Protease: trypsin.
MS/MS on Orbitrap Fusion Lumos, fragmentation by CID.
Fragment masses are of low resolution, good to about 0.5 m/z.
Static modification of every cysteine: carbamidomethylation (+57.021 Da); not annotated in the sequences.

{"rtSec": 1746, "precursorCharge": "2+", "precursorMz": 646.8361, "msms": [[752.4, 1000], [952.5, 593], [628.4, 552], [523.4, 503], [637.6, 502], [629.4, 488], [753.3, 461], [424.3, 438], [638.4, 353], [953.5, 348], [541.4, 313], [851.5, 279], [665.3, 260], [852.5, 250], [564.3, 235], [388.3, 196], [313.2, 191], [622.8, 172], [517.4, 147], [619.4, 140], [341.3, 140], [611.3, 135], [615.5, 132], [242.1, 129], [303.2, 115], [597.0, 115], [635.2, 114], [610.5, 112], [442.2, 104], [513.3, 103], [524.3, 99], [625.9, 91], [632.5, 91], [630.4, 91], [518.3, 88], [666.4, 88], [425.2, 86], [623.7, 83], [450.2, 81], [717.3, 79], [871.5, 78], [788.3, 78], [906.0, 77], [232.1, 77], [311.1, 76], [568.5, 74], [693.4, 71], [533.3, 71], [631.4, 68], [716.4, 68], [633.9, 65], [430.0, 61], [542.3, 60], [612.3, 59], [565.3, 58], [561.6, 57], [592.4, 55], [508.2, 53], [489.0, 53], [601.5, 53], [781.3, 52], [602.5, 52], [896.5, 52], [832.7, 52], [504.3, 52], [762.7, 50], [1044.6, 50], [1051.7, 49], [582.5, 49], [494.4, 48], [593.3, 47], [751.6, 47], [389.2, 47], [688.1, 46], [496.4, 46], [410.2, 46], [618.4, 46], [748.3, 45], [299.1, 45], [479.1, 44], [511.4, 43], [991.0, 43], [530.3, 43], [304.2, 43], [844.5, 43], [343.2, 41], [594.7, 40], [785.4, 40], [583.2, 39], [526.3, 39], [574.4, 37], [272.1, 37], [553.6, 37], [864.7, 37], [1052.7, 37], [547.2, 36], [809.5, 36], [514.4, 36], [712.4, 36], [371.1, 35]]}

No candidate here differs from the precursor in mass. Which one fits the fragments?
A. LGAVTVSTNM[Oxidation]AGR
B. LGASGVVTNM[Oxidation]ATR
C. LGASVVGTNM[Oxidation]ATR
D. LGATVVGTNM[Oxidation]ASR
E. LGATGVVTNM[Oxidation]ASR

Answer: A, LGAVTVSTNM[Oxidation]AGR. The counts of b and y ions that match are 17 for A, 5 for B, 5 for C, 10 for D and 6 for E.

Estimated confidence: secure, 99%
Peak annotations: 232.1 y2 | 242.1 b3 | 303.2 y3 | 313.2 a4 | 341.3 b4 | 424.3 b5-H2O | 425.2 b5-H2O isotope | 442.2 b5 | 450.2 y4 | 513.3 a6 | 523.4 b6-H2O | 524.3 b6-H2O isotope | 541.4 b6 | 542.3 b6 isotope | 547.2 y5-NH3 | 564.3 y5 | 565.3 y5 isotope | 610.5 b7-H2O | 628.4 b7 | 637.6 parent-H2O++ | 665.3 y6 | 666.4 y6 isotope | 752.4 y7 | 753.3 y7 isotope | 851.5 y8 | 952.5 y9 | 953.5 y9 isotope | 1044.6 b11-NH3